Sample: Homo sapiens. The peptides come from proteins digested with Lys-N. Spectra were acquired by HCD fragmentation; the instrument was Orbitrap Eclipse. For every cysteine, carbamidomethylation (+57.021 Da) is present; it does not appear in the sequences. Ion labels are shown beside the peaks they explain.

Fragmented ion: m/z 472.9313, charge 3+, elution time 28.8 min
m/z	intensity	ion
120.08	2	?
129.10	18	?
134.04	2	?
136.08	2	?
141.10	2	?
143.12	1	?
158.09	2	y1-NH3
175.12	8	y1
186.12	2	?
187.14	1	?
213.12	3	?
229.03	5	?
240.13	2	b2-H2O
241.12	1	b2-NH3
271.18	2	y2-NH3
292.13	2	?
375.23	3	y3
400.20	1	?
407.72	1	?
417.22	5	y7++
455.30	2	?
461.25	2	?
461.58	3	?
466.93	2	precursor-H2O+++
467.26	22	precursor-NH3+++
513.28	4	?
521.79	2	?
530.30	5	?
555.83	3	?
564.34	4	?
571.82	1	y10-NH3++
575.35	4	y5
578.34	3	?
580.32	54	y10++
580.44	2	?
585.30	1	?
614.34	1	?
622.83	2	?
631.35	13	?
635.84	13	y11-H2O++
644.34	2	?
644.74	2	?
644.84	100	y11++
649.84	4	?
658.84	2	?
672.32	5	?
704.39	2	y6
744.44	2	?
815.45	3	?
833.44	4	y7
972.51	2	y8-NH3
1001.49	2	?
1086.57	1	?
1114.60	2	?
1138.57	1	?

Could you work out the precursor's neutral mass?
First m/z − 1.00728, then × 3: 1415.772 Da.

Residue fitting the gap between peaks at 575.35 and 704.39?
The two peaks differ by 129.04; this matches glutamate (E), residue mass 129.04.

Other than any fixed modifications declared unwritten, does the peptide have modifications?
No.

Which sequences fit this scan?
KEGIREETVSLR
Estimated probability: 99%

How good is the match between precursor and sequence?
Calculation gives m/z 472.9317, hence an error of -0.8 ppm.

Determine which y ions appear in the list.
y1, y3, y5, y6, y7, y10 and y11.

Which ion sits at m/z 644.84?
m/z: 644.84 | Ion: y11++ | Description: the last 11 residues (EGIREETVSLR), charge 2+